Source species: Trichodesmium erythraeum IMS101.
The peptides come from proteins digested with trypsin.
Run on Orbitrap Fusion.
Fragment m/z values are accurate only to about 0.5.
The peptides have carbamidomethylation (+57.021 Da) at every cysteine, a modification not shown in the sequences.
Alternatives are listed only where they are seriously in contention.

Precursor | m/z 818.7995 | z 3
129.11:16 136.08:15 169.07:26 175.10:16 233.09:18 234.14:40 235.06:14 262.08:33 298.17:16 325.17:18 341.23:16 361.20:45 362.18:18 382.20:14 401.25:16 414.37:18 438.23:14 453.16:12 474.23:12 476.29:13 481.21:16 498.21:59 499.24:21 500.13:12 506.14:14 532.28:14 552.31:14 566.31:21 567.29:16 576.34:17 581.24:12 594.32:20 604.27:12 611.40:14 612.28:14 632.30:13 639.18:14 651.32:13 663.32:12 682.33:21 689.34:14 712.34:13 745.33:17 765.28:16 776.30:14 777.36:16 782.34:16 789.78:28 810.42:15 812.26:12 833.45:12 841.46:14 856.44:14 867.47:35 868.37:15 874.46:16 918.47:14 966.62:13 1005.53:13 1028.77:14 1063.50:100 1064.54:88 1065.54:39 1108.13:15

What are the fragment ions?
y1+ +R = 175.10, y3+ +PE = 401.25, y4+ +P = 498.21, y5+ +L = 611.40, y6+ +A = 682.33, y7+ +Q = 810.42, y8+ +G = 867.47, y9+ +V = 966.62, y10+ +P = 1063.50, y10++ = 532.28, b2+ +NF = 262.08, b3+ +V = 361.20, b4+ +L = 474.23, y4-NH3+ = 481.21, y5-NH3+ = 594.32, b11-H2O++ = 581.24, a2+ = 234.14, y4+ M+1 = 499.24, y8+ M+1 = 868.37

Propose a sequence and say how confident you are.
NFVLPNLPNLGVIPVGQALPPER 0.99

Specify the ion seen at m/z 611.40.
m/z 611.40 is identified as y5+, representing the last 5 residues (LPPER), charge 1+.